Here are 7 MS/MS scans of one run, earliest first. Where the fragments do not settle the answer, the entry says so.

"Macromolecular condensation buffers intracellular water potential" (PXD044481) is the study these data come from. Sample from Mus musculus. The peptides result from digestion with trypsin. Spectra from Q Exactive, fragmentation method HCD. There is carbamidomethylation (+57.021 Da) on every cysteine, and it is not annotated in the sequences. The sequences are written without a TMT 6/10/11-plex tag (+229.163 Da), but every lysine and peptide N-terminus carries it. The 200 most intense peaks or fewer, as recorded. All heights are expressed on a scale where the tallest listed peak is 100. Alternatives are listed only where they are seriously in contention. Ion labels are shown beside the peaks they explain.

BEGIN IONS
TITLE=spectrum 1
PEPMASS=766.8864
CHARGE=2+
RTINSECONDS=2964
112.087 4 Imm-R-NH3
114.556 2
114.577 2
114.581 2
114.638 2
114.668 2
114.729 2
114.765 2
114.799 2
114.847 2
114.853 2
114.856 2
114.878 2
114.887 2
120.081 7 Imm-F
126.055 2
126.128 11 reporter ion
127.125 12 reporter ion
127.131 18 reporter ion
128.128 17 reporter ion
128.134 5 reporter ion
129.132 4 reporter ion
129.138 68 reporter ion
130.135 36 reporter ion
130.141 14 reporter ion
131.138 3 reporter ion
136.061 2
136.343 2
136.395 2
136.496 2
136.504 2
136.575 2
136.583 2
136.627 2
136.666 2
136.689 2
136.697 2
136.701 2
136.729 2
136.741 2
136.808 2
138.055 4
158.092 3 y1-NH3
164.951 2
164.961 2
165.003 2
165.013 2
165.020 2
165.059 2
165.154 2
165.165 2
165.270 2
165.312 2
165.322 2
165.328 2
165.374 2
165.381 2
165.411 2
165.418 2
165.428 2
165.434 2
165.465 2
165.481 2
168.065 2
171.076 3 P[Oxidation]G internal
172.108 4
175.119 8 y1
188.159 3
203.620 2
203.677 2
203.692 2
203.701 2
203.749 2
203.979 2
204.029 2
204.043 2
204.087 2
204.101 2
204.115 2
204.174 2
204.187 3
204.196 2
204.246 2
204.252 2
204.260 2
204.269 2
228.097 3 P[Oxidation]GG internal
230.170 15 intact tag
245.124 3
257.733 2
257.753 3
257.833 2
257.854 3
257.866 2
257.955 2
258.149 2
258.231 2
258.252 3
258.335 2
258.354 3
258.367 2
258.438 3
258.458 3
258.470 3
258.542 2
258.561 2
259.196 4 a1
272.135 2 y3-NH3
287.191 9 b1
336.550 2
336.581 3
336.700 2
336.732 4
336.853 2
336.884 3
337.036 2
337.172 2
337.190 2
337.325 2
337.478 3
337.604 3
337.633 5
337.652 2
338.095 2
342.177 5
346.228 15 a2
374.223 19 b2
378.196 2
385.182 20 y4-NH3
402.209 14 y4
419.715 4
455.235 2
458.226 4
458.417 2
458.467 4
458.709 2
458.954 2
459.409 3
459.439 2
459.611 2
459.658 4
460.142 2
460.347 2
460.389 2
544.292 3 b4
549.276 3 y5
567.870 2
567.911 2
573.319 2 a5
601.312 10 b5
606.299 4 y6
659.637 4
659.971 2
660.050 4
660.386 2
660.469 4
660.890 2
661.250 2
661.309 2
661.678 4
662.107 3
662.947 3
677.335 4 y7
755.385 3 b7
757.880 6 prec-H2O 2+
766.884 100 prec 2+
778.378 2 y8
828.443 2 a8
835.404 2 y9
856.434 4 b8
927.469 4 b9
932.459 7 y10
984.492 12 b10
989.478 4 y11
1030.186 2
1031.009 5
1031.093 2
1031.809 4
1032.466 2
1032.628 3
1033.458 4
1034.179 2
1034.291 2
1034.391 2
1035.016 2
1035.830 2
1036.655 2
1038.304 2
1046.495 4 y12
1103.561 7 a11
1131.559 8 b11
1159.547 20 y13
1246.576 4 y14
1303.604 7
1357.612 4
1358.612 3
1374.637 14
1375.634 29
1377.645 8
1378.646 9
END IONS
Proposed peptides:
#1 GSP[Oxidation]GGPGTAGFP[Oxidation]GGR [75%]
Measured neutral mass: 1531.758 Da

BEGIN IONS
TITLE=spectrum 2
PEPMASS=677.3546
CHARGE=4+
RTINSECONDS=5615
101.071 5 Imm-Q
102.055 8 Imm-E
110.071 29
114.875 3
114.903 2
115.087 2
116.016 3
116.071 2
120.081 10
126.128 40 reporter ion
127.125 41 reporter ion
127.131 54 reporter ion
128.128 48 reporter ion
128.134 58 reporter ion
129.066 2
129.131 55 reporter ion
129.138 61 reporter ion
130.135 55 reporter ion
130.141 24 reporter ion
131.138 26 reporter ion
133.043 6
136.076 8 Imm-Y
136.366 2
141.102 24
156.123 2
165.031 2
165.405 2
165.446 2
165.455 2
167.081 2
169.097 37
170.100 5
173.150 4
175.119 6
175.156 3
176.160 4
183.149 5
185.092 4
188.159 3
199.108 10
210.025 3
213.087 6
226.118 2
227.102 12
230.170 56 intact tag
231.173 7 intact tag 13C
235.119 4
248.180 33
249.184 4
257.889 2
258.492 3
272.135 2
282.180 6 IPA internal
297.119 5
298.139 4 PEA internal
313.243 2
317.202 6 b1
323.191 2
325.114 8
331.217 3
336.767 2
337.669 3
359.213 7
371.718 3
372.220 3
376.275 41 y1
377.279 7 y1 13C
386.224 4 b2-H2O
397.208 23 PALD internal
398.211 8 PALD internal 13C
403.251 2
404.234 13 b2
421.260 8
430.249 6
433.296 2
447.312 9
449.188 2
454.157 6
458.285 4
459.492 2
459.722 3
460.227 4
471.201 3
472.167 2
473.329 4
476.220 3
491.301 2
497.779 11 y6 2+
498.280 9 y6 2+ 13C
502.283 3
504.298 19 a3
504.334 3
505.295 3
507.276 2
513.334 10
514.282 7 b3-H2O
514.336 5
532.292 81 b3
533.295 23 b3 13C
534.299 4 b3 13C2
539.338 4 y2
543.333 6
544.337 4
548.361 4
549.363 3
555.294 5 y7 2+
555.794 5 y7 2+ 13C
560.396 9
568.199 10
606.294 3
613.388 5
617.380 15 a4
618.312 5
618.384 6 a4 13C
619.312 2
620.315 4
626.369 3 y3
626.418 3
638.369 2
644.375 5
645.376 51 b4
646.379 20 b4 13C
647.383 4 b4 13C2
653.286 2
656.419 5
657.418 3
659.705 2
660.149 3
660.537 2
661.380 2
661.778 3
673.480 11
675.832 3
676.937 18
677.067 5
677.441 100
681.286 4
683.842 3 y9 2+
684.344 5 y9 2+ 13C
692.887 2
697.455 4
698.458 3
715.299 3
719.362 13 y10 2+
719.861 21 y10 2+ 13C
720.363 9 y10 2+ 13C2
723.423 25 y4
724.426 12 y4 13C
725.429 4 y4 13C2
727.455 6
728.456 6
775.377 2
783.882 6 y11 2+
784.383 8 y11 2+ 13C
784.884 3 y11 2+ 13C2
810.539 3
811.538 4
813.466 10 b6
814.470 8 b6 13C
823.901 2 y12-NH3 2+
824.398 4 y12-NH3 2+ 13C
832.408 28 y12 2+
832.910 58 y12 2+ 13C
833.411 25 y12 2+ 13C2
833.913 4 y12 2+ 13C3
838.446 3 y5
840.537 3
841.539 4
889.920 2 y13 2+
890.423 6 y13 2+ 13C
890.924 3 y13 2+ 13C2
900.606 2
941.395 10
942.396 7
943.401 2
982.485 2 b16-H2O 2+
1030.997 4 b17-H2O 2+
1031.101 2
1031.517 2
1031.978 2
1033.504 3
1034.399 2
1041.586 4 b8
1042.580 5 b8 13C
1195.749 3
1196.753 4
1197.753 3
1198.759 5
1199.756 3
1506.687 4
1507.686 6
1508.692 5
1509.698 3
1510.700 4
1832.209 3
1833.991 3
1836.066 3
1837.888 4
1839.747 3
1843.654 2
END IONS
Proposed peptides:
#1 SSQIPALDPEAQEDRDPSYK with an M+2 precursor [99%]
Measured neutral mass: 2705.389 Da (M+2 peak)

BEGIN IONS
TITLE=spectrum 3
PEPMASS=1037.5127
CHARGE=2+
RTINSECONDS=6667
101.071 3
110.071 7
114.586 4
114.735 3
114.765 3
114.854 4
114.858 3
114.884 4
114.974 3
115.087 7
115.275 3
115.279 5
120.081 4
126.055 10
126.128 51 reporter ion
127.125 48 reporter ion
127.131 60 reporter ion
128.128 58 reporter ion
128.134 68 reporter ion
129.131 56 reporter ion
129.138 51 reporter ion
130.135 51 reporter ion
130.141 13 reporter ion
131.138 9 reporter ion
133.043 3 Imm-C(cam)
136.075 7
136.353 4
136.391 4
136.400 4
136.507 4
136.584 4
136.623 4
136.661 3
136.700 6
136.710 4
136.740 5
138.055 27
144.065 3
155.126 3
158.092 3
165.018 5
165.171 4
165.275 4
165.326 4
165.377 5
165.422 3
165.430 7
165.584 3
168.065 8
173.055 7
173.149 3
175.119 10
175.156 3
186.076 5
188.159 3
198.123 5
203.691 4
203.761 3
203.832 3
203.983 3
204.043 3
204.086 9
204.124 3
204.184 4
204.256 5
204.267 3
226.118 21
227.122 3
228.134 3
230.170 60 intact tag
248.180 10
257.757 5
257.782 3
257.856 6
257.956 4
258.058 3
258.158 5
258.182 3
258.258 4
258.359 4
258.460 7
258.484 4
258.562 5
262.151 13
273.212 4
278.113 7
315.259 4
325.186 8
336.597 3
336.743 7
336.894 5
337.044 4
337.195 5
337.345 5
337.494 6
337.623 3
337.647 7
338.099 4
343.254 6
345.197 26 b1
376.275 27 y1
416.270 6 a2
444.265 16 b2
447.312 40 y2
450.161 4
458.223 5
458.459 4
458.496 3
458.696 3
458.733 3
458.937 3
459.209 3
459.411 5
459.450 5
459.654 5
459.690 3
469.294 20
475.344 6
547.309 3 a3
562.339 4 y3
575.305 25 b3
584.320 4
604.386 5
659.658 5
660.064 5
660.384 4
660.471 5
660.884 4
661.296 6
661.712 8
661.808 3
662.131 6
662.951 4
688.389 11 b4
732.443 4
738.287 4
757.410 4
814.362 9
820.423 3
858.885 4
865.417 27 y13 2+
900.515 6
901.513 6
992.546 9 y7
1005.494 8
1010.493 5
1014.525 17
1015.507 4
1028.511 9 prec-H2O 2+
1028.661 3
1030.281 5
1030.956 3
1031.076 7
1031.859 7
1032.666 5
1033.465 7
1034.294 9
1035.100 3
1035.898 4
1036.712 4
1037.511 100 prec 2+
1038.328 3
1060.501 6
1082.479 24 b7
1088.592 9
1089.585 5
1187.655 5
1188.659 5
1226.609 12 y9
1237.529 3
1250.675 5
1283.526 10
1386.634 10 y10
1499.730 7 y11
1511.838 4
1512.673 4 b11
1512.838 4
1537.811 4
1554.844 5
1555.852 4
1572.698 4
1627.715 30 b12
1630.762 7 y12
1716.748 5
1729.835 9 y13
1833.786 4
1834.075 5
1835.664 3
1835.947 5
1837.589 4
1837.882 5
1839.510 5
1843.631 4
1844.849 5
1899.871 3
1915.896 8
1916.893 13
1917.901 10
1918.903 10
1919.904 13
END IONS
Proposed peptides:
#1 DVMICPDTSLEDAK and a sodium ion in place of a proton (+21.982 Da), position not fixed by the fragments [90%]
Measured neutral mass: 2073.011 Da

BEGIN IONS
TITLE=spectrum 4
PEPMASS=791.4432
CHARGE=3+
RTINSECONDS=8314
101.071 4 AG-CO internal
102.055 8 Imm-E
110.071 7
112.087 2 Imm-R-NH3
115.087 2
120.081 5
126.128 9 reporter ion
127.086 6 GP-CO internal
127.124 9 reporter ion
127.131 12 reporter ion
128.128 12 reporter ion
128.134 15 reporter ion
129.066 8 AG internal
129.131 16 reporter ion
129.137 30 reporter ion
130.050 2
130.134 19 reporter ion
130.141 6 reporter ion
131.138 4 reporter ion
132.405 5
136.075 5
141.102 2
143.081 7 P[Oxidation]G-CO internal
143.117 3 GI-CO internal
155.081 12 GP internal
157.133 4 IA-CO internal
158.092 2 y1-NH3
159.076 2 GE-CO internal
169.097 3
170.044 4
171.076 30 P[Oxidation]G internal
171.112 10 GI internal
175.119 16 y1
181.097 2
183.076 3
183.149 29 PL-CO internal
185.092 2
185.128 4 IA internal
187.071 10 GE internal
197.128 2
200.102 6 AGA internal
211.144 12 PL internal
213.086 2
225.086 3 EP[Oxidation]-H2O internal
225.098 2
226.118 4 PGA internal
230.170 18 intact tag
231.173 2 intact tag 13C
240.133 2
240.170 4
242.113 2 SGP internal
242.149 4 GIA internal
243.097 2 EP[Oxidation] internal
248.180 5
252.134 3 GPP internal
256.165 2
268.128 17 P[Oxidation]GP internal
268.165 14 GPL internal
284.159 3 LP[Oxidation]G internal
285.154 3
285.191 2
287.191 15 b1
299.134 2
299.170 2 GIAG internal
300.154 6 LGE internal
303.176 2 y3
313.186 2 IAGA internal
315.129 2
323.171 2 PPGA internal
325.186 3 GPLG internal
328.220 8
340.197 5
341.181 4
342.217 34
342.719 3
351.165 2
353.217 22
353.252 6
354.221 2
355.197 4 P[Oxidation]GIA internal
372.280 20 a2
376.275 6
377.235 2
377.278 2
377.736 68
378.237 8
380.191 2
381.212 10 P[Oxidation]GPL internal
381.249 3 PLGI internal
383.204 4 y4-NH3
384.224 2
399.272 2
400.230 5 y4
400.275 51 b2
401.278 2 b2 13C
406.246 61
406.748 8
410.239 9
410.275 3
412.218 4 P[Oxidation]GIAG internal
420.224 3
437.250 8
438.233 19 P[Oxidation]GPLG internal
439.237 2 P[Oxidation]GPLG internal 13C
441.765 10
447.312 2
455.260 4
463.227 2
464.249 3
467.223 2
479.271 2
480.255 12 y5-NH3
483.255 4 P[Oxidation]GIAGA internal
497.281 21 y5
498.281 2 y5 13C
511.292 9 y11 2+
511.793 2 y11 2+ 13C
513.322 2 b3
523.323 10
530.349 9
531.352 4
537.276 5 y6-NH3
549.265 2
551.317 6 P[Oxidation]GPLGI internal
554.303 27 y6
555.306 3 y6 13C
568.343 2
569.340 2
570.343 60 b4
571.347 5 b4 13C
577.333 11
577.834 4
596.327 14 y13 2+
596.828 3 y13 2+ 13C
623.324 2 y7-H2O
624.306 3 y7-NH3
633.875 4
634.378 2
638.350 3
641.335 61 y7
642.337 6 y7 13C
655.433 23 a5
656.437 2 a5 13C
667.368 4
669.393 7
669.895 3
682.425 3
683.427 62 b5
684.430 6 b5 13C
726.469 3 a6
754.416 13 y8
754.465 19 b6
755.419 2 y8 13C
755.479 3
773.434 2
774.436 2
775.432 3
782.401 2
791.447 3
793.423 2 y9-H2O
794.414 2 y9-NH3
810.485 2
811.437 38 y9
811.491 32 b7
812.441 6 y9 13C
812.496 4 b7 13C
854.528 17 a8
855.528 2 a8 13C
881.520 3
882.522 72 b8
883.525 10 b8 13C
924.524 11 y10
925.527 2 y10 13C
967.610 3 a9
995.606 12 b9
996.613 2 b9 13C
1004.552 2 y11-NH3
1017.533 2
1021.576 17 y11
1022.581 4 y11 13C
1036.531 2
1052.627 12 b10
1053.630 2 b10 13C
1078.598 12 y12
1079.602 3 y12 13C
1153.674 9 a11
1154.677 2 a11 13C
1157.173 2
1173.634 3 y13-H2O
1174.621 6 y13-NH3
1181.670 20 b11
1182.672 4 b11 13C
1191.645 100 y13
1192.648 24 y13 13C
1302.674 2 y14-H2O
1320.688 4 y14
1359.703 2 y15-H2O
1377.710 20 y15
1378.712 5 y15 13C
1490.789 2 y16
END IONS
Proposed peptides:
#1 GLP[Oxidation]GIAGALGEP[Oxidation]GPLGISGPPGAR [75%]
Measured neutral mass: 2371.308 Da

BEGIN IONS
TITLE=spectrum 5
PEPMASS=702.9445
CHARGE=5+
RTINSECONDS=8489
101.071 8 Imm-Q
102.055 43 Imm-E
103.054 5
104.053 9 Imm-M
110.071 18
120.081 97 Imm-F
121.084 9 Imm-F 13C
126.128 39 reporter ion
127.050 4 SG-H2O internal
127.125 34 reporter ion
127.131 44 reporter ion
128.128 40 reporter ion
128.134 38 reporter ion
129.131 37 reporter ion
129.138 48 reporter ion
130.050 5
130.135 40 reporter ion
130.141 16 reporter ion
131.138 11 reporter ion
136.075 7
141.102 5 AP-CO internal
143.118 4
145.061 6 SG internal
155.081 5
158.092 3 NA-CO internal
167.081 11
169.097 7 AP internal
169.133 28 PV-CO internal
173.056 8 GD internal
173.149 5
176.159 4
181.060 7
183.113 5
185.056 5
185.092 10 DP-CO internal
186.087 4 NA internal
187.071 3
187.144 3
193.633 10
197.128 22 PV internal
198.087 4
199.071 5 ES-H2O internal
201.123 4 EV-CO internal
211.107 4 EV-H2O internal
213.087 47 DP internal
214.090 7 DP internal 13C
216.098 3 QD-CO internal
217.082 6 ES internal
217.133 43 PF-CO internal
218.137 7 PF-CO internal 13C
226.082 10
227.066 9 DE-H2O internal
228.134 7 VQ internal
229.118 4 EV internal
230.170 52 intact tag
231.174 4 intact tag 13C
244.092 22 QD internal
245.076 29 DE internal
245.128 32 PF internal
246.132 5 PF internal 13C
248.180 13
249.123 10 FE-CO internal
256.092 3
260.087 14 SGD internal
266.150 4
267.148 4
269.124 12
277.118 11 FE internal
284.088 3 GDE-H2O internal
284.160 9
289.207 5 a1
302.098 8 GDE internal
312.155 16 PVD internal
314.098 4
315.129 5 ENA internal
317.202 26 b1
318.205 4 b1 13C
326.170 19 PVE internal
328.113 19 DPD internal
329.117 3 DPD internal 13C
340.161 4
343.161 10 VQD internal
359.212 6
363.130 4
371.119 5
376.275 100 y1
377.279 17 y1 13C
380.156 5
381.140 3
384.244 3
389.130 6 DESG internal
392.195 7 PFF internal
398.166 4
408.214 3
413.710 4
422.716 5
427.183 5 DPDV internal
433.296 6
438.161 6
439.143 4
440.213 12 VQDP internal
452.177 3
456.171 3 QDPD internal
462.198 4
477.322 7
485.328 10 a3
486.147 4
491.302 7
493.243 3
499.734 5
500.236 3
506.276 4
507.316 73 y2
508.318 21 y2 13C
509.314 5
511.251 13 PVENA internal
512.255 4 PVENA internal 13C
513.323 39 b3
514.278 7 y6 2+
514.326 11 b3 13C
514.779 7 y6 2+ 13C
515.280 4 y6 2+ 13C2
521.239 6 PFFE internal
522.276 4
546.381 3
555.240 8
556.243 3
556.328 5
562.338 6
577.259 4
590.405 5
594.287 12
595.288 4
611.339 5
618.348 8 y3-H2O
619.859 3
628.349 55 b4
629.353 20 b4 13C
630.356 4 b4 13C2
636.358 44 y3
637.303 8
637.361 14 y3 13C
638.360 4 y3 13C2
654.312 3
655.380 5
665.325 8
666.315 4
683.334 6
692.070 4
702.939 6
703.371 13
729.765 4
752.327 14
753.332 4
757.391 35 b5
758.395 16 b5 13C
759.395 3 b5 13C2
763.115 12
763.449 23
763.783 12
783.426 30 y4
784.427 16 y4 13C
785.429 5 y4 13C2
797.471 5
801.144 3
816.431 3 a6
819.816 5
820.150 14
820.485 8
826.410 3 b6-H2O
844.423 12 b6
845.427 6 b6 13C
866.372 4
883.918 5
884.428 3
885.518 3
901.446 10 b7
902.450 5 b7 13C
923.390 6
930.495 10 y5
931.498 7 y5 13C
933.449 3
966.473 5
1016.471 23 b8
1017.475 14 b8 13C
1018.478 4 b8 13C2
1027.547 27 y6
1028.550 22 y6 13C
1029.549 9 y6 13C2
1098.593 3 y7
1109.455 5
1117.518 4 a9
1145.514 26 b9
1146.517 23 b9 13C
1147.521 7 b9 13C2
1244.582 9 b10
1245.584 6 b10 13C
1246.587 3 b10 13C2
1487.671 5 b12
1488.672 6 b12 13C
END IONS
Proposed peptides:
#1 SPVDESGDEVQDPDVPVENATAPFFEMK with an M+3 precursor [95%]
Measured neutral mass: 3509.686 Da (M+3 peak)

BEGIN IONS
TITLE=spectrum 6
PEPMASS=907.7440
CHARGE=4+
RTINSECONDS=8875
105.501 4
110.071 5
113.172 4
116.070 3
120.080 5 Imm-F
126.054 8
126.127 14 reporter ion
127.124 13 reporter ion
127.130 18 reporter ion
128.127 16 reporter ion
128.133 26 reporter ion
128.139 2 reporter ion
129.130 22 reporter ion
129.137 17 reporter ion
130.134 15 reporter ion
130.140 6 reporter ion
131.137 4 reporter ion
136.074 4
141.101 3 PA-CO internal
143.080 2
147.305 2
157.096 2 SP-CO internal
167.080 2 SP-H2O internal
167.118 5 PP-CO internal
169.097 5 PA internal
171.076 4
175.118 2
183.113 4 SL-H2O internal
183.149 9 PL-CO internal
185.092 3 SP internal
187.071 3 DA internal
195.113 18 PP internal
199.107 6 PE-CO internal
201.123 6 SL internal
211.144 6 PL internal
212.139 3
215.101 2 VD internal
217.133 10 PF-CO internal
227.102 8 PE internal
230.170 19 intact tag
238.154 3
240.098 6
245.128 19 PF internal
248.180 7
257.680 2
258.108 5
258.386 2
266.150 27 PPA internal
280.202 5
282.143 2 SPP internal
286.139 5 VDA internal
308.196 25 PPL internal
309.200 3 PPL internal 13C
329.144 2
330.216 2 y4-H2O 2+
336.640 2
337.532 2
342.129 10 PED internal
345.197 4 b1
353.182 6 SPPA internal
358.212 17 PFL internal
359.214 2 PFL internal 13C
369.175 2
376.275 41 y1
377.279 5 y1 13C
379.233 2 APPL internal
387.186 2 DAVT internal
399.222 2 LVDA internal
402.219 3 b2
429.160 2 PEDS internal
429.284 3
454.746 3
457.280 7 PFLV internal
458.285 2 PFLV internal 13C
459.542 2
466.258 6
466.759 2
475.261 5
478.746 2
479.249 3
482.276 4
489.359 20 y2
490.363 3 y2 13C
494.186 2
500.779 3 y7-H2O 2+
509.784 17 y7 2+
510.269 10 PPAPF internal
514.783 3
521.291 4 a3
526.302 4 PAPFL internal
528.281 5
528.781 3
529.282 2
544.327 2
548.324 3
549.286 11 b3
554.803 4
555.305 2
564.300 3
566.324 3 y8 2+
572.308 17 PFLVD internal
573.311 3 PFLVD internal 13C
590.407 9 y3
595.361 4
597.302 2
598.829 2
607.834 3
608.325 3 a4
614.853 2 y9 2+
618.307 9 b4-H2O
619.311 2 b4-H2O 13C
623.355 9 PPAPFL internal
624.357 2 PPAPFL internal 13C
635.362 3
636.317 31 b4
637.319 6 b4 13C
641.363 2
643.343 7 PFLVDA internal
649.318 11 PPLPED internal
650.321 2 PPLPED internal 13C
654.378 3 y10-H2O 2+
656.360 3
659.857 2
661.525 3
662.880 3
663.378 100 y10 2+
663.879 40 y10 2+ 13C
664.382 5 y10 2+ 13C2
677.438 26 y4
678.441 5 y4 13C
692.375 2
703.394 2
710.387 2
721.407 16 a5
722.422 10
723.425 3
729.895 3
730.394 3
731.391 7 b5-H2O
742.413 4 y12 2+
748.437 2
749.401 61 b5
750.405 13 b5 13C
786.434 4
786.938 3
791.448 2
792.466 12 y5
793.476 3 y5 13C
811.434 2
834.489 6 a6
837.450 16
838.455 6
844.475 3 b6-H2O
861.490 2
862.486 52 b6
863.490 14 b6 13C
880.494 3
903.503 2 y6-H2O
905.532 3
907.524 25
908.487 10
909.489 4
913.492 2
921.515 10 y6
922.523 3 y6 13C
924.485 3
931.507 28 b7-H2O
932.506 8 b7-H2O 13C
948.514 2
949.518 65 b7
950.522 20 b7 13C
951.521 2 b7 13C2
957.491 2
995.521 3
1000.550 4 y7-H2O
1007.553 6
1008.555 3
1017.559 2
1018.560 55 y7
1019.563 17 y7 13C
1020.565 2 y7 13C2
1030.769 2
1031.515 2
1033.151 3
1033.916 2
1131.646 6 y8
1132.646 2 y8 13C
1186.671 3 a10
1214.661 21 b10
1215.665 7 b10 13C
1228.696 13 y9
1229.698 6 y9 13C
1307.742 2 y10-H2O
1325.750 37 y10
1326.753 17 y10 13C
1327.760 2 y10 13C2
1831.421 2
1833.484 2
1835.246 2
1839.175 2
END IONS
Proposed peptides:
#1 DGFSLISPPAPFLVDAVTSSAPPLPEDSTLK with an M+1 precursor [99%]
Measured neutral mass: 3626.947 Da (M+1 peak)

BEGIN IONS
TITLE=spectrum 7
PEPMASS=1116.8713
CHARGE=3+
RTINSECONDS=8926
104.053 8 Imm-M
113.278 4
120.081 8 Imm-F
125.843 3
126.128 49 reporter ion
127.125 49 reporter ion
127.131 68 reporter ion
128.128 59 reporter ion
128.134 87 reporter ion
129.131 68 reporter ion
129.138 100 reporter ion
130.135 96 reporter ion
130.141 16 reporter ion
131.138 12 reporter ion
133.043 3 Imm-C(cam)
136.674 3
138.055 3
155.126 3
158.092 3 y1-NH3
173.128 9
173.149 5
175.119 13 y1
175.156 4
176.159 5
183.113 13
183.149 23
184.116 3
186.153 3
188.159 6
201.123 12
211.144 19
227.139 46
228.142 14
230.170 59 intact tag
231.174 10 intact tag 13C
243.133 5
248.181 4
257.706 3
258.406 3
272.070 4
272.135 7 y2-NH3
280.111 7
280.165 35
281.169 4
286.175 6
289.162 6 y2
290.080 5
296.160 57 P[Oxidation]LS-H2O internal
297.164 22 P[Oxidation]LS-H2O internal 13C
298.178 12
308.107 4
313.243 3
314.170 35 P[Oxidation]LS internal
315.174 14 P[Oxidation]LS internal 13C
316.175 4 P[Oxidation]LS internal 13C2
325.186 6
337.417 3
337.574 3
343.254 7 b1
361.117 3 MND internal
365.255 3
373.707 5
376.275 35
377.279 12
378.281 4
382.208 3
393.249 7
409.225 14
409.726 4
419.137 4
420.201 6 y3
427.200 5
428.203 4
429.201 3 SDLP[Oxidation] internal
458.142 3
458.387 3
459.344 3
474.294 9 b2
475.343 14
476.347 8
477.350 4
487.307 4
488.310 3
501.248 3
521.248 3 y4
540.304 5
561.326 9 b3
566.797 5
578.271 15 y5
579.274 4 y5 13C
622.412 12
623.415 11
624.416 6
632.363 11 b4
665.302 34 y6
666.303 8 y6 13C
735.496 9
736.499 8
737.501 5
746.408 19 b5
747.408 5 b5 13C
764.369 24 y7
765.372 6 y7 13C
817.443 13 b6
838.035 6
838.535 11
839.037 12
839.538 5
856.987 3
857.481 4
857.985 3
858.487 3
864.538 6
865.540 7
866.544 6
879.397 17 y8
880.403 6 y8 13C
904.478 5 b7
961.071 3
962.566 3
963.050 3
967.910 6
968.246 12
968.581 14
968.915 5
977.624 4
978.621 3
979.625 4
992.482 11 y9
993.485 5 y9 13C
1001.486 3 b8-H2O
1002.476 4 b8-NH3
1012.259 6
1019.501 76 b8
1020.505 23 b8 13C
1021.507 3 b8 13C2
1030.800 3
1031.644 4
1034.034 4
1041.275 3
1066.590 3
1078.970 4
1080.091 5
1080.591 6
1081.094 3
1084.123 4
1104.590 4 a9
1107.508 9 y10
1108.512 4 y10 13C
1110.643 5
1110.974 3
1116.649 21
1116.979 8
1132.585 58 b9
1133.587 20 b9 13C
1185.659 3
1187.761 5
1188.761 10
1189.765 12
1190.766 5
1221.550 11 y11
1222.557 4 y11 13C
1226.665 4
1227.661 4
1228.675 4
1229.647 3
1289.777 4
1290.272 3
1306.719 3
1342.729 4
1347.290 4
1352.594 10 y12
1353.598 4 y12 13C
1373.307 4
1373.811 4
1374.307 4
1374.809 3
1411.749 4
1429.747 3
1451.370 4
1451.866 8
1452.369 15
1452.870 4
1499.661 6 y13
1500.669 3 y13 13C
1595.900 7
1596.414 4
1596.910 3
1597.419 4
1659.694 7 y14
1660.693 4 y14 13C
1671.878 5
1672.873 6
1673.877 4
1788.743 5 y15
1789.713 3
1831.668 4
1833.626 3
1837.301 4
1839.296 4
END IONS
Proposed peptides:
#1 LMSANASDLP[Oxidation]LSIECFMNDIDVSGTMNR with an M+2 precursor [85%]
Measured neutral mass: 3347.592 Da (M+2 peak)